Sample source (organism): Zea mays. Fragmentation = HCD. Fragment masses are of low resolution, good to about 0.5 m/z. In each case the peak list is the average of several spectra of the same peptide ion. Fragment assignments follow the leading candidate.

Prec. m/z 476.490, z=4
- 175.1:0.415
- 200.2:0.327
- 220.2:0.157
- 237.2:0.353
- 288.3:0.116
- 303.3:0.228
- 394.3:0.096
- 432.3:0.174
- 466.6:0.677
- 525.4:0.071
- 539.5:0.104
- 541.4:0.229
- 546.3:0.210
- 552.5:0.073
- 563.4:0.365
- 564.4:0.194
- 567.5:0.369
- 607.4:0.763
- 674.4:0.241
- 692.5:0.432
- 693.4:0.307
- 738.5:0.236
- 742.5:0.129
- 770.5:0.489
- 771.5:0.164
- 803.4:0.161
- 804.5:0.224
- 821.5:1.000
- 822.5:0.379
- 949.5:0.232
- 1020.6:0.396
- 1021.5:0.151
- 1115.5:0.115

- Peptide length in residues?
  Its length is 16 residues.

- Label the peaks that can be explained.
  303.3 [y2], 432.3 [y3], 563.4 [y4], 692.5 [y5], 821.5 [y6], 949.5 [y7], 1020.6 [y8], 567.5 [y9^2+], 237.2 [b2], 607.4 [b6], 770.5 [b7], 546.3 [y4-17], 674.4 [y5-18], 803.4 [y6-18], 804.5 [y6-17], 220.2 [b2-17], 742.5 [a7], 771.5 [b7 isotope], 822.5 [y6 isotope], 1021.5 [y8 isotope]

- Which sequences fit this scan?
    VHGLAEYIAQEEMERK 0.99

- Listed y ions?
  y2, y3, y4, y5, y6, y7, y8 and y9.

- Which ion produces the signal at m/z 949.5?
  m/z 949.5: y7, the last 7 residues (QEEMERK), charge 1+.